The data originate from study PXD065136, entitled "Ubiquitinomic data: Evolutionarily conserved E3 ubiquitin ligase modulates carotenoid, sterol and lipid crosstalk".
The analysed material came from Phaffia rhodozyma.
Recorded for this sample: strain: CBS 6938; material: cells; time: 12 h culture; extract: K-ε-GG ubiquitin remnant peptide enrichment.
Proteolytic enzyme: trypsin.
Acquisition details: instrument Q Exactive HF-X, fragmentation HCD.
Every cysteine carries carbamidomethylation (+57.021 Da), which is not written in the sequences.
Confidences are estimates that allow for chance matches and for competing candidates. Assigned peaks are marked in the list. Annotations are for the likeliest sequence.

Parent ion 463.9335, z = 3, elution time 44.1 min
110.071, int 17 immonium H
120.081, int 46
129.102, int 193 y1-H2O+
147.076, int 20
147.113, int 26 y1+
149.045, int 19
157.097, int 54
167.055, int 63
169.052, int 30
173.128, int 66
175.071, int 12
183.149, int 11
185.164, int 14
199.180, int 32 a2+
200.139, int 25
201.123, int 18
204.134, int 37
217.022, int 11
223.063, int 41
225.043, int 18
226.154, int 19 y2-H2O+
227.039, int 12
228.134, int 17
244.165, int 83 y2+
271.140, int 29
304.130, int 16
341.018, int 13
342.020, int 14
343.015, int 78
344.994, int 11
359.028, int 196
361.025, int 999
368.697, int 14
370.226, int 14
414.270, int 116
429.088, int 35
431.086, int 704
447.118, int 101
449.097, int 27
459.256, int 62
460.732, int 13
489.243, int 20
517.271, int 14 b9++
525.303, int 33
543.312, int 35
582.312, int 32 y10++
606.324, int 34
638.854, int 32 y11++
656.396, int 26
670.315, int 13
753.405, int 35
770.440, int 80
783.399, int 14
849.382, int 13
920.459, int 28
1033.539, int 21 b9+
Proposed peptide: ILSRPDVDHLPK (prob. 90%)
PTMs: none; Formula: C62H104N18O18; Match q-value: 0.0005; Protein match: Polyadenylate-binding protein (A0A0F7ST56); Species: Phaffia rhodozyma; Stretches of unproven order: S3-H9
Further peaks fit a co-eluting peptide: GVNLEPIGK, 2+, precursor 463.77. Ions: 157.097 b2+, 204.134 y2+, 271.140 b3+, 414.270 y4+, 543.312 y5+, 656.396 y6+, 770.440 y7+